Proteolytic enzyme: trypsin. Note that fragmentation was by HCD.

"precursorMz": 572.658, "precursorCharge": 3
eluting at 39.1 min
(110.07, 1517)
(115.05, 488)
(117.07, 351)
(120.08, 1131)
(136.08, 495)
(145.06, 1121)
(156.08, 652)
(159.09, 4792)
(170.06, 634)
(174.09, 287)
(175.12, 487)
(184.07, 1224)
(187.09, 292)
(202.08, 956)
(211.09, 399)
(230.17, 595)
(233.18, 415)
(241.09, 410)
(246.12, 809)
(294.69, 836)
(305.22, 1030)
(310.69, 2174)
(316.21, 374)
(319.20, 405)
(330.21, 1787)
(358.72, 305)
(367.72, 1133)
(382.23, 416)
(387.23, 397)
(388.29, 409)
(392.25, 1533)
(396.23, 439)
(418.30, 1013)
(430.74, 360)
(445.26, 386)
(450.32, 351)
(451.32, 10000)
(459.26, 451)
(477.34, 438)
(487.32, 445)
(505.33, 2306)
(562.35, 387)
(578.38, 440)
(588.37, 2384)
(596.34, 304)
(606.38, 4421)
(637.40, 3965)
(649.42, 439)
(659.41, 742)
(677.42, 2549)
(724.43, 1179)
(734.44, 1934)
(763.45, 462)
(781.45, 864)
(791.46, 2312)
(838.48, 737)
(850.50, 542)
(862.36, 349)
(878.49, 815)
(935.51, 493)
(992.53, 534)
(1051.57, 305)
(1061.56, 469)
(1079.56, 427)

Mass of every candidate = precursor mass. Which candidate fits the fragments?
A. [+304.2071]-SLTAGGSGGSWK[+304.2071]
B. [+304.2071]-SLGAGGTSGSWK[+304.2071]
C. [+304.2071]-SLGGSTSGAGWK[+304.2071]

A
Number of matched b and y ions: 16 for A, 11 for B and 7 for C.

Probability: 99%
Ions assigned:
| m/z | ion |
|---|---|
| 451.32 | y1 |
| 637.40 | y2 |
| 319.20 | y2^2+ |
| 724.43 | y3 |
| 781.45 | y4 |
| 838.48 | y5 |
| 392.25 | b1 |
| 505.33 | b2 |
| 606.38 | b3 |
| 677.42 | b4 |
| 734.44 | b5 |
| 791.46 | b6 |
| 878.49 | b7 |
| 935.51 | b8 |
| 992.53 | b9 |
| 1079.56 | b10 |
| 310.69 | y2-NH3^2+ |
| 382.23 | y4-H2O^2+ |
| 487.32 | b2-H2O |
| 588.37 | b3-H2O |
| 659.41 | b4-H2O |
| 1061.56 | b10-H2O |
| 477.34 | a2 |
| 578.38 | a3 |
| 649.42 | a4 |
| 850.50 | a7 |
| 1051.57 | a10 |
| 115.05 | internal GG |
| 117.07 | internal GS-CO |
| 145.06 | internal GS |
| 184.07 | internal GGS-H2O |
| 202.08 | internal GGS |
| 159.09 | W immonium |
| 305.22 | intact tag |